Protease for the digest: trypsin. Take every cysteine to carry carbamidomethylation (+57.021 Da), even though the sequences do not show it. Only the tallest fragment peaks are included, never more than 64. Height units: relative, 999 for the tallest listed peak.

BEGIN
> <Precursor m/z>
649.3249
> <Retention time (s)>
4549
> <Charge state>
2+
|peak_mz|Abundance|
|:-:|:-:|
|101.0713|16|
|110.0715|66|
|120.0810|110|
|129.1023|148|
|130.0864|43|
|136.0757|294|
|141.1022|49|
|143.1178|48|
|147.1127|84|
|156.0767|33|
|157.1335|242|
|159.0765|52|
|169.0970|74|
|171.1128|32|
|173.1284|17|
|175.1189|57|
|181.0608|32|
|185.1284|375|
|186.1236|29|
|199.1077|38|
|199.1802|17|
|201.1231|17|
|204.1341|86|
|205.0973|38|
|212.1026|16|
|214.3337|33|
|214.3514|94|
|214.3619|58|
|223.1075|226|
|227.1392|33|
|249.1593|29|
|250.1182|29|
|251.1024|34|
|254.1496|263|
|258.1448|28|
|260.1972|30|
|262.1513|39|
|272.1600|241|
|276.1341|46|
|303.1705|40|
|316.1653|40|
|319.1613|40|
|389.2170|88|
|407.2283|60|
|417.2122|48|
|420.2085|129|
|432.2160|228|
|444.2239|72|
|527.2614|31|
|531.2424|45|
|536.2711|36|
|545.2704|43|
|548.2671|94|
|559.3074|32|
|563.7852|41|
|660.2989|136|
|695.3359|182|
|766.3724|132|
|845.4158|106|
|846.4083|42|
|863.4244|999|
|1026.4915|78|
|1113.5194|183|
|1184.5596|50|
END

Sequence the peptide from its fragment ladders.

Precursor at m/z 649.3249 and 2+, hence neutral mass 1296.635 Da.

y series, read from the C-terminus, beginning at water plus a proton (19.018):
y1 147.1127: +128.0949 = K
y2 204.1341: +57.0214 = G
y3 319.1613: +115.0272 = D
y4 420.2085: +101.0472 = T
y5 548.2671: +128.0586 = Q
y6 695.3359: +147.0688 = F
y7 766.3724: +71.0365 = A
y8 863.4244: +97.0520 = P
y9 1026.4915: +163.0671 = Y
y10 1113.5194: +87.0279 = S
y11 1184.5596: +71.0402 = A
Gap from the last y ion to MH+: 113.08 = L/I

From a start of one proton (1.007), the b ions read from the N-terminal end:
b2 185.1284: +184.1211 = possibly A + L/I
b3 272.1600: +87.0316 = S

Match = LASYPAFQTDGK, mass (calc.) = 1296.635 Da. These steps cannot tell L from I.

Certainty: confident, 99%
Assignments: 101.0713 (imm Q) | 120.0810 (imm F) | 129.1023 (y1-H2O) | 130.0864 (y1-NH3) | 136.0757 (imm Y) | 141.1022 (int. PA-CO) | 147.1127 (y1) | 157.1335 (a2) | 159.0765 (int. AS) | 169.0970 (int. PA) | 185.1284 (b2) | 186.1236 (y2-H2O) | 204.1341 (y2) | 223.1075 (int. SY-CO) | 251.1024 (int. SY) | 254.1496 (b3-H2O) | 272.1600 (b3) | 276.1341 (int. FQ) | 316.1653 (int. PAF) | 319.1613 (y3) | 417.2122 (b4-H2O) | 420.2085 (y4) | 432.2160 (y8^2+) | 444.2239 (int. PAFQ) | 531.2424 (y5-NH3) | 545.2704 (int. PAFQT) | 548.2671 (y5) | 660.2989 (int. PAFQTD) | 695.3359 (y6) | 766.3724 (y7) | 845.4158 (y8-H2O) | 863.4244 (y8) | 1026.4915 (y9) | 1113.5194 (y10) | 1184.5596 (y11)